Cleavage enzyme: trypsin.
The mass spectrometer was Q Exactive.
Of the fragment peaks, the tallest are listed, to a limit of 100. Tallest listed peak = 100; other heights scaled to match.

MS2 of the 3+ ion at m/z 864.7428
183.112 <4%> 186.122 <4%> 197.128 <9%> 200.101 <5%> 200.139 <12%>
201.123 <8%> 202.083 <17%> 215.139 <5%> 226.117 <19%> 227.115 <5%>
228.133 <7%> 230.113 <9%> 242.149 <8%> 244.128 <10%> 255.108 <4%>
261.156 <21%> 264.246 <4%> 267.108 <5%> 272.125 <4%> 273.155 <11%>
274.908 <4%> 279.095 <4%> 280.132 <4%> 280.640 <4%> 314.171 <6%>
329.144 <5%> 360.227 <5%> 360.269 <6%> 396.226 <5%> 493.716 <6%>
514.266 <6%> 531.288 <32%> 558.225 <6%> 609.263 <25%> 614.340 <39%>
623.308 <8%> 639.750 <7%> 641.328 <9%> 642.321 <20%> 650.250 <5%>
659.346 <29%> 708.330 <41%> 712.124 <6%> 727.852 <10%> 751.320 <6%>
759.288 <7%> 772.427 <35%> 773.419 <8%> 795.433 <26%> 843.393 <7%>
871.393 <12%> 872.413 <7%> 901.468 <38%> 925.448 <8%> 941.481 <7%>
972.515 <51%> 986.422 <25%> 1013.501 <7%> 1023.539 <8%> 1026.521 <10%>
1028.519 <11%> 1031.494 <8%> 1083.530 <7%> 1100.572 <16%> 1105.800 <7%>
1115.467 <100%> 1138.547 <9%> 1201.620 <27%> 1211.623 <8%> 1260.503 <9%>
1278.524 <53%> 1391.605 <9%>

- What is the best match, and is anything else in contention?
  NLEHDVYDEYLTQAEIQGNVNK (99%)

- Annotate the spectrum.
  197.128: int(LT-H2O) | 200.101: int(QA) | 200.139: a2+ | 215.139: int(LT) | 228.133: b2+ | 230.113: int(TQ) | 242.149: int(IQ) | 244.128: y2-NH3+ | 261.156: y2+ | 267.108: int(EH) | 279.095: int(YD) | 314.171: int(AEI) | 329.144: int(QAE) | 360.227: y3+ | 493.716: b8++ | 514.266: y5-NH3+ | 531.288: y5+ | 558.225: b9++ | 609.263: b5+ | 642.321: y6-NH3+ | 659.346: y6+ | 708.330: b6+ | 772.427: y7+ | 871.393: b7+ | 901.468: y8+ | 972.515: y9+ | 986.422: b8+ | 1083.530: y10-NH3+ | 1100.572: y10+ | 1115.467: b9+ | 1201.620: y11+ | 1260.503: b10-H2O+ | 1278.524: b10+ | 1391.605: b11+

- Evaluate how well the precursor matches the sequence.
  Calc. m/z 864.7453, error -2.9 ppm.

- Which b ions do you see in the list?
  b2, b5, b6, b7, b8, b9, b10 and b11.

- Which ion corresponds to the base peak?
  You are looking at b9+ at m/z 1115.467, which corresponds to the first 9 residues (NLEHDVYDE), charge 1+.